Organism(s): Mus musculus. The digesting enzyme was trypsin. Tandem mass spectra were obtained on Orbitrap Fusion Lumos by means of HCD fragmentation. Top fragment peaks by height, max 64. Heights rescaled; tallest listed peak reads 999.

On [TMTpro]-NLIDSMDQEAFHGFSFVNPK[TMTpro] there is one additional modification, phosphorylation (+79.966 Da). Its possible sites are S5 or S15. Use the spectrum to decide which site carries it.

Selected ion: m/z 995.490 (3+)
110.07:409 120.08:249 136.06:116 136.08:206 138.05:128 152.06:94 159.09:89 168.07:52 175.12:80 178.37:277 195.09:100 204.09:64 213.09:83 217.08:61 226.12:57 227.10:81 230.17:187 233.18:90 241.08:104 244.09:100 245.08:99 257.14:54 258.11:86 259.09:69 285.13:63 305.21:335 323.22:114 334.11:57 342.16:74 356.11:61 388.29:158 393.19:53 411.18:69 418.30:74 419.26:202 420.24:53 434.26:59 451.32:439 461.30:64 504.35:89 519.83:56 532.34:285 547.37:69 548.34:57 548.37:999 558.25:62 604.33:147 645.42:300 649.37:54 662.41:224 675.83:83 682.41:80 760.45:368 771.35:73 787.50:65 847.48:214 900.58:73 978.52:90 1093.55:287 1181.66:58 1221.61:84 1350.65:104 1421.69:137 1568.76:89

Placement on S15 fits b5 at 847.48, b7 at 1093.55 and b10 at 1421.69; placement on S5 does not. [TMTpro]-NLIDSMDQEAFHGFS[Phospho]FVNPK[TMTpro], modified at S15.

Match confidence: 0.99
Assigned peaks: {"y1": 451.32, "y2": 548.37, "y3": 662.41, "b1": 419.26, "b2": 532.34, "b3": 645.42, "b4": 760.45, "b5": 847.48, "b6": 978.52, "b7": 1093.55, "b8": 1221.61, "b9": 1350.65, "b10": 1421.69, "b11": 1568.76, "y8-H3PO4": 1181.66, "a2": 504.35, "int. HG": 195.09, "int. DQ": 244.09, "int. FH-CO": 257.14, "int. QE": 258.11, "int. FH": 285.13, "int. DSM": 334.11, "int. FHG": 342.16, "immonium H": 110.07, "immonium F": 120.08, "whole tag": 305.21}